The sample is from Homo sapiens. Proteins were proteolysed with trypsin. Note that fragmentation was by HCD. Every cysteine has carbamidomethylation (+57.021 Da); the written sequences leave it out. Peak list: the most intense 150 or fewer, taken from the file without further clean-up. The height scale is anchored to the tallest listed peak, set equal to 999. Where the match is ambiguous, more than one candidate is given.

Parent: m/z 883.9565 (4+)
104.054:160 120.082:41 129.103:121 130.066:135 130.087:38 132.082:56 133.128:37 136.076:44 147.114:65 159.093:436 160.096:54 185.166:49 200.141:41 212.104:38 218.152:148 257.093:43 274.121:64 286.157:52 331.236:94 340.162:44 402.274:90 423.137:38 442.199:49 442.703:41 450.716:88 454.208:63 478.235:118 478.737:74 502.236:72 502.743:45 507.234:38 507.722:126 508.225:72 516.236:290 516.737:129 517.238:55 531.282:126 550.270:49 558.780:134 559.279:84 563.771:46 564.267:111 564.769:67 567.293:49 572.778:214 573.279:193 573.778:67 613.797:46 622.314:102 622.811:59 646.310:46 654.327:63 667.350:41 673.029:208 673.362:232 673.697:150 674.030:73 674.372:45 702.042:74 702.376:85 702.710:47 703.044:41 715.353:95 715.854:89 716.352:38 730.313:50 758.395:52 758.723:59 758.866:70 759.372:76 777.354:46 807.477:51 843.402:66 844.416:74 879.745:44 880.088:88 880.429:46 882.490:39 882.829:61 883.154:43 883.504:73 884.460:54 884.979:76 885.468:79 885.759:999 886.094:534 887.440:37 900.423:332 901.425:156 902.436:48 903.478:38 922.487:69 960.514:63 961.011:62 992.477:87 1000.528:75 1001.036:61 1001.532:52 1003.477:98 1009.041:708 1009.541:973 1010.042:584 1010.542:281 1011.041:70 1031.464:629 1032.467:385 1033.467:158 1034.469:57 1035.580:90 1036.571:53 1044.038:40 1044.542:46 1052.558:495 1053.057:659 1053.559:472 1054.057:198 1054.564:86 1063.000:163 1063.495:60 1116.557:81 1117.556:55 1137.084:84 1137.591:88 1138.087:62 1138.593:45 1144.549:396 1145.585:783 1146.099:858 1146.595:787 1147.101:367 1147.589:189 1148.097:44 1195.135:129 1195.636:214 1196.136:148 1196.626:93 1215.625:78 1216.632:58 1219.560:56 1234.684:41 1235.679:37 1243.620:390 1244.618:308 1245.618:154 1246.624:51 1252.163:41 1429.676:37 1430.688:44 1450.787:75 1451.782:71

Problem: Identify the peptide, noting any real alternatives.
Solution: SQERDNLGMLVWSPNQNLSEAKLDEYIAIAK
ID confidence: 99%

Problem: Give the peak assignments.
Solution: 104.054 (immonium M), 129.103 (y1-H2O), 130.087 (y1-NH3), 136.076 (immonium Y), 147.114 (y1), 159.093 (immonium W), 160.096 (immonium W isotope), 200.141 (y2-H2O), 212.104 (internal PN), 218.152 (y2), 274.121 (internal WS), 286.157 (internal VW), 331.236 (y3), 340.162 (internal PNQ), 402.274 (y4), 442.199 (b8-NH3++), 442.703 (b8-NH3++ isotope), 450.716 (b8++), 454.208 (internal PNQN), 507.234 (b9-H2O++), 507.722 (b9-NH3++), 508.225 (b9-NH3++ isotope), 516.236 (b9++), 516.737 (b9++ isotope), 517.238 (b9++ 2nd isotope), 563.771 (b10-H2O++), 564.267 (b10-NH3++), 564.769 (b10-NH3++ isotope), 567.293 (internal PNQNL), 572.778 (b10++), 573.279 (b10++ isotope), 573.778 (b10++ 2nd isotope), 613.797 (b11-NH3++), 622.314 (b11++), 622.811 (b11++ isotope), 654.327 (internal PNQNLS), 673.029 (y18+++), 673.362 (y18+++ isotope), 673.697 (y18+++ 2nd isotope), 674.030 (y18+++ 3rd isotope), 702.042 (y19+++), 702.376 (y19+++ isotope), 702.710 (y19+++ 2nd isotope), 703.044 (y19+++ 3rd isotope), 715.353 (b12++), 715.854 (b12++ isotope), 716.352 (b12++ 2nd isotope), 730.313 (b6), 758.866 (b13++), 759.372 (b13++ isotope), 843.402 (b7), 900.423 (b8), 901.425 (b8 isotope), 902.436 (b8 2nd isotope), 922.487 (y8), 960.514 (y17++), 961.011 (y17++ isotope), 1000.528 (y18-NH3++), 1001.036 (y18-NH3++ isotope), 1001.532 (y18-NH3++ 2nd isotope), 1009.041 (y18++), 1009.541 (y18++ isotope), 1010.042 (y18++ 2nd isotope), 1010.542 (y18++ 3rd isotope), 1031.464 (b9), 1032.467 (b9 isotope), 1033.467 (b9 2nd isotope), 1034.469 (b9 3rd isotope), 1035.580 (y9), 1044.038 (y19-NH3++), 1044.542 (y19-NH3++ isotope), 1052.558 (y19++), 1053.057 (y19++ isotope), 1053.559 (y19++ 2nd isotope), 1054.057 (y19++ 3rd isotope), 1116.557 (a10), 1117.556 (a10 isotope), 1137.084 (y20-NH3++), 1137.591 (y20-NH3++ isotope), 1138.087 (y20-NH3++ 2nd isotope), 1138.593 (y20-NH3++ 3rd isotope), 1144.549 (b10), 1195.135 (y21++), 1195.636 (y21++ isotope), 1196.136 (y21++ 2nd isotope), 1215.625 (a11), 1216.632 (a11 isotope), 1243.620 (b11), 1244.618 (b11 isotope), 1245.618 (b11 2nd isotope), 1246.624 (b11 3rd isotope), 1450.787 (y13), 1451.782 (y13 isotope)

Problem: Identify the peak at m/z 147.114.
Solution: Ion: y1. m/z: 147.114. Corresponds to the last residue (K), charge 1+.

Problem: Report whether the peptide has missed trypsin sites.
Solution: 2; cleavage was missed after R4 and K22.

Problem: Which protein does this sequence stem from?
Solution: REST corepressor 1 (RCOR1, Q9UKL0), residues 127 to 157.

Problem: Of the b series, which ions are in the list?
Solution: b6, b7, b8, b9, b10, b11, b12 and b13.